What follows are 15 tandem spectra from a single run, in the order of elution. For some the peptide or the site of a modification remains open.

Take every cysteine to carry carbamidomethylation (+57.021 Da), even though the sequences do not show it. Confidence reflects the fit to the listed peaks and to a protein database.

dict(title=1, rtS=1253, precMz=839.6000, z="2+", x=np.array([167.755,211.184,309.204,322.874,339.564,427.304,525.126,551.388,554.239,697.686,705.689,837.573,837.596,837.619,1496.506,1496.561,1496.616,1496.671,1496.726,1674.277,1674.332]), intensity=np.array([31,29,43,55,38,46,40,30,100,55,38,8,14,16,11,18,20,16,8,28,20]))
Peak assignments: no ion series assigned
Assignment: no reliable match

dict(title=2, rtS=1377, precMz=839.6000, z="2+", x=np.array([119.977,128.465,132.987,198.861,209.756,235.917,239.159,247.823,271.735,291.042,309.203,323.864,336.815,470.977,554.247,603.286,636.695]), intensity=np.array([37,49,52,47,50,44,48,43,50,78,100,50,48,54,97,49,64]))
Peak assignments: no ion series assigned
Assignment: unidentified

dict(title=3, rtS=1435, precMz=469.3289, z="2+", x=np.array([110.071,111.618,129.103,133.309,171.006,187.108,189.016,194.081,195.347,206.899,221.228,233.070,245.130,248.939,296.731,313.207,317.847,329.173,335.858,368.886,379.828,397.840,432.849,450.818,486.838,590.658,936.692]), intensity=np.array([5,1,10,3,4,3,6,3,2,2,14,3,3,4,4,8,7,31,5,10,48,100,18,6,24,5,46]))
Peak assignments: no ion series assigned
Assignment: unidentified

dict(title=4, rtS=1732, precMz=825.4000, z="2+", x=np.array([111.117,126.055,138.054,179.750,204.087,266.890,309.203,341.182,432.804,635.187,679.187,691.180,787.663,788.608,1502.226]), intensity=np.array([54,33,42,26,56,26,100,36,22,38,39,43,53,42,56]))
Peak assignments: no ion series assigned
Assignment: unknown

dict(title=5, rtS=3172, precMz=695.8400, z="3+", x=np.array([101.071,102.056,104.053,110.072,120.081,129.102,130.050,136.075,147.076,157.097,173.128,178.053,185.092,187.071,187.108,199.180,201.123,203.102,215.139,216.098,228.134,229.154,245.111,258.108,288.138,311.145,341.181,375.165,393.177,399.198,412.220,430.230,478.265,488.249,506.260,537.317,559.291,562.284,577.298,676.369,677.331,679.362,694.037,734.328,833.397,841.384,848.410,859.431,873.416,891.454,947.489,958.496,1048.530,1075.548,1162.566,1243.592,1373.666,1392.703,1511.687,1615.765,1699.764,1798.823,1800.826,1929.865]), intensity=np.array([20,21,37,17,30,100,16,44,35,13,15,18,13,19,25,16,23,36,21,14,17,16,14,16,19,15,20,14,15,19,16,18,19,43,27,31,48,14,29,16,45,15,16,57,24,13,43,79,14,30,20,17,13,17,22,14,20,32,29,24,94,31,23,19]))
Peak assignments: no ion series assigned
Assignment: no reliable match

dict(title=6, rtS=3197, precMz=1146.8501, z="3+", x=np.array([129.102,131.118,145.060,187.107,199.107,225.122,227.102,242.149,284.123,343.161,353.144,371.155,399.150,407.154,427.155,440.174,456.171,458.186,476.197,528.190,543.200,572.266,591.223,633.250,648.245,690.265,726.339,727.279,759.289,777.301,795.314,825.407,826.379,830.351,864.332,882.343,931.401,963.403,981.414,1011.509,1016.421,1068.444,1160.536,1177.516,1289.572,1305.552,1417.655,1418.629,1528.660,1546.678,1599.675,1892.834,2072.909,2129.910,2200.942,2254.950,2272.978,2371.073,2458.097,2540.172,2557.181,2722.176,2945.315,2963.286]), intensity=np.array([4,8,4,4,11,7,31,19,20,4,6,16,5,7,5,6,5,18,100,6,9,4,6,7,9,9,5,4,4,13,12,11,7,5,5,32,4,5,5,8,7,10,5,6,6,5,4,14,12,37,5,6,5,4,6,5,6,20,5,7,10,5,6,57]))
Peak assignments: no ion series assigned
Assignment: not identified

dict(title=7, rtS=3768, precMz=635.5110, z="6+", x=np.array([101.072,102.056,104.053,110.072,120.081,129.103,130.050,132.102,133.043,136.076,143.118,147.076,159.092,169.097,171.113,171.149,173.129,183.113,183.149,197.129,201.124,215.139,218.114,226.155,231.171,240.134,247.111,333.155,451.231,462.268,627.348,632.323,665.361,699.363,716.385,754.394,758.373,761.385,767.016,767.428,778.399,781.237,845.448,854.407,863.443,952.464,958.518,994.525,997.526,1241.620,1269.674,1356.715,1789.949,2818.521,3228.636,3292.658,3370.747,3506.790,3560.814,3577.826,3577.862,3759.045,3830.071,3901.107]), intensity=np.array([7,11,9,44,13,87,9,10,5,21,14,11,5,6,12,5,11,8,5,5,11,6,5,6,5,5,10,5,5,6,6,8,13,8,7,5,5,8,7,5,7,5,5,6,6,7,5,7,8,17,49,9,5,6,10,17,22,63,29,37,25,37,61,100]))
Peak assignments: no ion series assigned
Assignment: unidentified

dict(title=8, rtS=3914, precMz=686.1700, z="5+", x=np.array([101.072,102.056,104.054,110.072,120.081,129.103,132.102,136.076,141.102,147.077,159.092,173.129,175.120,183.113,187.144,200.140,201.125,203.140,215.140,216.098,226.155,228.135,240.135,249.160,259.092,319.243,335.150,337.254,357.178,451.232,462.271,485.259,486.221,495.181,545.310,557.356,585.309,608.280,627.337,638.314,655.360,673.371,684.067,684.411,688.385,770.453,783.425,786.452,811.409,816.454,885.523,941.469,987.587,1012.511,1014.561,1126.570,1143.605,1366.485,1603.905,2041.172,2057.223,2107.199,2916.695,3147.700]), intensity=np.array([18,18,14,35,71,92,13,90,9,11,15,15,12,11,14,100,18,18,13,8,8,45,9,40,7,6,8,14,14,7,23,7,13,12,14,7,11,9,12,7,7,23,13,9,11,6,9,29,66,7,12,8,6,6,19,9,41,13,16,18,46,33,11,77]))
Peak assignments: no ion series assigned
Assignment: unidentified

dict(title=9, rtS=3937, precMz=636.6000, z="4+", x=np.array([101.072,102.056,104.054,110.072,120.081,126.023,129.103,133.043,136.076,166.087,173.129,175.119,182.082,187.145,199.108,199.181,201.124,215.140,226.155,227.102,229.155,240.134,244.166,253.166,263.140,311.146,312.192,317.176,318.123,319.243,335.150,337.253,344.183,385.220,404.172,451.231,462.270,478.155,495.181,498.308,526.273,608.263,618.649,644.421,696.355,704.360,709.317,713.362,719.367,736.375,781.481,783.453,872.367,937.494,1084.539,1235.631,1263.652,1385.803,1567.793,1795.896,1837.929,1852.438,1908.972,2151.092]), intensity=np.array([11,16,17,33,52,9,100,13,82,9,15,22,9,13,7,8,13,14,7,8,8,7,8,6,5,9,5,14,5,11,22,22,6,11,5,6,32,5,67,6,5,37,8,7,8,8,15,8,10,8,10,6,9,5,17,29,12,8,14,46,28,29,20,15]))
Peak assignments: no ion series assigned
Assignment: no reliable match

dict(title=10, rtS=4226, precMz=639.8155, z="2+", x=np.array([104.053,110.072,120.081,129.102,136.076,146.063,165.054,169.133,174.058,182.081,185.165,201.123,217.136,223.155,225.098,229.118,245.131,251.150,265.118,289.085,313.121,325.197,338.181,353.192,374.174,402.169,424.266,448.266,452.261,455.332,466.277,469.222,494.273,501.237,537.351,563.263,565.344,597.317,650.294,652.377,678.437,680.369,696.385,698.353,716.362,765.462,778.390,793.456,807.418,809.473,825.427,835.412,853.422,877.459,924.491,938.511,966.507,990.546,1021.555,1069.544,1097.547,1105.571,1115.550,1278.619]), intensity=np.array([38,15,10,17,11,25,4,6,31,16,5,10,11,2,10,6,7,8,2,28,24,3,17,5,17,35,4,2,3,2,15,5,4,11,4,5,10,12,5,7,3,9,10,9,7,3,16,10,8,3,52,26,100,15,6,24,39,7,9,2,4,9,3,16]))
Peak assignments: no ion series assigned
Assignment: unknown

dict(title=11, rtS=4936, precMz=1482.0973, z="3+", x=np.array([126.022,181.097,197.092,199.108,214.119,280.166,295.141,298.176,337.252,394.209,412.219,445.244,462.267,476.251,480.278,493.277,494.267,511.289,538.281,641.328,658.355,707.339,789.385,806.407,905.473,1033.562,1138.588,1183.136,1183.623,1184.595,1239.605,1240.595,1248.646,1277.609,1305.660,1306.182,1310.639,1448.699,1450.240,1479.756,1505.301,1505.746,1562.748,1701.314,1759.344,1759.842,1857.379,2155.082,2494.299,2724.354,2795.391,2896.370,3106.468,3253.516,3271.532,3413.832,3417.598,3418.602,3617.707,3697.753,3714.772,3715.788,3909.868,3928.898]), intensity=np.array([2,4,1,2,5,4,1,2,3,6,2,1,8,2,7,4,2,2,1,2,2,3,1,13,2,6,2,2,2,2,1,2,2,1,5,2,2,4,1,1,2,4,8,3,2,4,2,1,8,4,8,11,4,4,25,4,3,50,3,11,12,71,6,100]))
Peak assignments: no ion series assigned
Assignment: no peptide assigned

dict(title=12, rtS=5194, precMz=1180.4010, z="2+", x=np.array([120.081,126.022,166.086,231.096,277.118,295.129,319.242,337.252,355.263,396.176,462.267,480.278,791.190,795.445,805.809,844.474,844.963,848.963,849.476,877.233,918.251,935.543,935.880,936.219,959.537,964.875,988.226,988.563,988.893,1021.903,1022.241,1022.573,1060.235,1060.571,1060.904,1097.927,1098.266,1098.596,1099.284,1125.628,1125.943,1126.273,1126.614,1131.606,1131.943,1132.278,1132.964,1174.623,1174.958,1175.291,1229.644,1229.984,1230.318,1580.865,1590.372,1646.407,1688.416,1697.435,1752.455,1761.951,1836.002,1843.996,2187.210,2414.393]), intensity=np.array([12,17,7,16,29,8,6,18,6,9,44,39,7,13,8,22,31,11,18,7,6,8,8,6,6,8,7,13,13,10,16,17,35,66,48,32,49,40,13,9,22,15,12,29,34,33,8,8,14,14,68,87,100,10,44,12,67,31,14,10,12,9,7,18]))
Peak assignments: no ion series assigned
Assignment: unidentified

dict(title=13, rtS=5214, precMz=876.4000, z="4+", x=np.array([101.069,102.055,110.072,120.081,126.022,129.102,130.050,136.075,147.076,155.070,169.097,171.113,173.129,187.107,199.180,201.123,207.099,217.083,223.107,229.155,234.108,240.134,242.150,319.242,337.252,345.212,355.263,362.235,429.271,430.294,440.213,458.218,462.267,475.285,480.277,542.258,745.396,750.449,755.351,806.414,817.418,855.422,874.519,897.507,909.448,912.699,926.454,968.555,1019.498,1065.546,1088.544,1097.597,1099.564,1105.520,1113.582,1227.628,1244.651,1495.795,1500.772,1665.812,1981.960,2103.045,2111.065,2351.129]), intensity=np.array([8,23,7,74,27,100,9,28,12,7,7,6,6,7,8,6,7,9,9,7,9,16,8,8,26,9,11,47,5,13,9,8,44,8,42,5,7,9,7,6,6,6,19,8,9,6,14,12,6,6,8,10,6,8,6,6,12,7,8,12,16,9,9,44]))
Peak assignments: no ion series assigned
Assignment: none found

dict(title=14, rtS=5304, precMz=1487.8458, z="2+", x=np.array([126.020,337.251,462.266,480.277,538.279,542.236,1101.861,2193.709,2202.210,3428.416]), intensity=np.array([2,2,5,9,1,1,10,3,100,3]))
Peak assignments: no ion series assigned
Assignment: no confident match

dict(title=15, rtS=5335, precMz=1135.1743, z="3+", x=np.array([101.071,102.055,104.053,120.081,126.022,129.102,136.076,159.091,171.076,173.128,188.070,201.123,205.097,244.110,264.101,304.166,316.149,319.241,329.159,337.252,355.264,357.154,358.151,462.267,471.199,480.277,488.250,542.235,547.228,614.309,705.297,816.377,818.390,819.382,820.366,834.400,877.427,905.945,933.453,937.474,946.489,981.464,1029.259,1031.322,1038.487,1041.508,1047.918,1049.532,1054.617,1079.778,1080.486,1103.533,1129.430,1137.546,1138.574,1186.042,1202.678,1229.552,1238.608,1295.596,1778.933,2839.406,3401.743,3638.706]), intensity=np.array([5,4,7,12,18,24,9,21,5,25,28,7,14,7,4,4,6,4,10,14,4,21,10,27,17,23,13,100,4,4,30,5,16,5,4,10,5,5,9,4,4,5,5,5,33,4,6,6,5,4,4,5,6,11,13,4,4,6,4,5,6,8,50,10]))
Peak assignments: no ion series assigned
Assignment: no peptide assigned

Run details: The material is from Mus musculus. Protease digestion: not performed. Instrument: Q Exactive.